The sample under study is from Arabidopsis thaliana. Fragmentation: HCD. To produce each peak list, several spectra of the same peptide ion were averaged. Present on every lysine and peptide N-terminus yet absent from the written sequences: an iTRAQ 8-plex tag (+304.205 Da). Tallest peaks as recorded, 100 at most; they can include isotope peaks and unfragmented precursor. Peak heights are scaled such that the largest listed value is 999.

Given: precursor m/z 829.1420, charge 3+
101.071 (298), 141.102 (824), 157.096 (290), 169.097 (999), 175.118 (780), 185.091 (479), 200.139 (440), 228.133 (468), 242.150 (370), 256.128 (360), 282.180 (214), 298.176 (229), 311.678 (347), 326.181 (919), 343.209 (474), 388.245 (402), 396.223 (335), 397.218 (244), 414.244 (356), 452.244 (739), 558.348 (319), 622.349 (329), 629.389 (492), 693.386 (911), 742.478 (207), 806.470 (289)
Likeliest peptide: M[+15.9949]LGALQSPAINLVTTLQAPAR - 90%
Formula: C102[13C]7H189N30[15N]O32S
Theoretical neutral mass: 2484.4041 Da
Backbone bonds with an ion: 7 of 20
Order not shown by the fragments: L2-G3, Q6-Q17, P19-A20
Peak assignments: y1 at 175.118, y3 at 343.209, y4 at 414.244, b1 at 452.244, b3 at 622.349, b4 at 693.386, b5 at 806.470, y3-NH3 at 326.181, y4-NH3 at 397.218, b3-CH4SO at 558.348, b4-CH4SO at 629.389, b5-CH4SO at 742.478, internal PA-CO at 141.102, internal SP-CO at 157.096, internal PA at 169.097, internal SP at 185.091, internal IN-CO at 200.139, internal IN at 228.133, internal LQ at 242.150, internal SPA at 256.128, internal PAI at 282.180, internal PAIN at 396.223, imm. Q at 101.071